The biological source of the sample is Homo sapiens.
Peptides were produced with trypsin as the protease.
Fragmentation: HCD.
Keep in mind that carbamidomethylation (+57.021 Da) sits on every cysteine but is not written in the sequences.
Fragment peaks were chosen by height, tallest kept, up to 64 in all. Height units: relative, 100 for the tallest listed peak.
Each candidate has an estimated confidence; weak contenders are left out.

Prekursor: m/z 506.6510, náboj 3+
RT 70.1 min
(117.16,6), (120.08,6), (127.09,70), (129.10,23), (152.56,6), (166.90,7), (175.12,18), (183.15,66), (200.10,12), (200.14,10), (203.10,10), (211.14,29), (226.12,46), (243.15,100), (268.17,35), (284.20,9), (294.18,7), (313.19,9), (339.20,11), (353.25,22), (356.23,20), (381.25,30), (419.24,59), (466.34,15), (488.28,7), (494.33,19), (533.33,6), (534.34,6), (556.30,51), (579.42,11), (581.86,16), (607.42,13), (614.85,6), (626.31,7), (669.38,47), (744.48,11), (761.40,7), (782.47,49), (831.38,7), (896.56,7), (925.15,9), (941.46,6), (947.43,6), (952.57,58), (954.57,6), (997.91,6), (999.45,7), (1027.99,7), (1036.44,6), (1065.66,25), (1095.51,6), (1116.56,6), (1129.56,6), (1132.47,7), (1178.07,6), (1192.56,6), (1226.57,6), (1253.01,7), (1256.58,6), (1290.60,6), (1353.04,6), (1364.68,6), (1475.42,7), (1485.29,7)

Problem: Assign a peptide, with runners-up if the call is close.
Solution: (+43.01)-AKLPLGLLLHPFR
Certainty: confident, 99%
Alternative assignments: none in contention

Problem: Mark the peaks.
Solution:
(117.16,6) ?, (120.08,6) imm(F), (127.09,70) ?, (129.10,23) ?, (152.56,6) ?, (166.90,7) ?, (175.12,18) y1, (183.15,66) LP-CO internal, (200.10,12) ?, (200.14,10) ?, (203.10,10) ?, (211.14,29) LP internal, (226.12,46) b2-NH3, (243.15,100) b2, (268.17,35) PLG internal, (284.20,9) LGL internal, (294.18,7) ?, (313.19,9) ?, (339.20,11) b3-NH3, (353.25,22) ?, (356.23,20) b3, (381.25,30) LPLG internal, (419.24,59) y3, (466.34,15) ?, (488.28,7) ?, (494.33,19) PLGLL internal, (533.33,6) y9^2+, (534.34,6) ?, (556.30,51) y4, (579.42,11) ?, (581.86,16) y10^2+, (607.42,13) PLGLLL internal, (614.85,6) ?, (626.31,7) ?, (669.38,47) y5, (744.48,11) ?, (761.40,7) ?, (782.47,49) y6, (831.38,7) ?, (896.56,7) ?, (925.15,9) ?, (941.46,6) ?, (947.43,6) ?, (952.57,58) y8, (954.57,6) ?, (997.91,6) ?, (999.45,7) ?, (1027.99,7) ?, (1036.44,6) ?, (1065.66,25) y9, (1095.51,6) ?, (1116.56,6) ?, (1129.56,6) ?, (1132.47,7) ?, (1178.07,6) ?, (1192.56,6) ?, (1226.57,6) ?, (1253.01,7) ?, (1256.58,6) ?, (1290.60,6) ?, (1353.04,6) ?, (1364.68,6) ?, (1475.42,7) ?, (1485.29,7) ?

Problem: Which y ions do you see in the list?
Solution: y1, y3, y4, y5, y6, y8, y9 and y10.

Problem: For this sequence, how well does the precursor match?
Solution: +4.6 ppm, based on a calculated m/z of 506.6487.

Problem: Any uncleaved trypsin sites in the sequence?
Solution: missed=1; after K2.

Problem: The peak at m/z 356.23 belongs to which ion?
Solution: That's b3 at m/z 356.23, in other words the first 3 residues (AKL), charge 1+.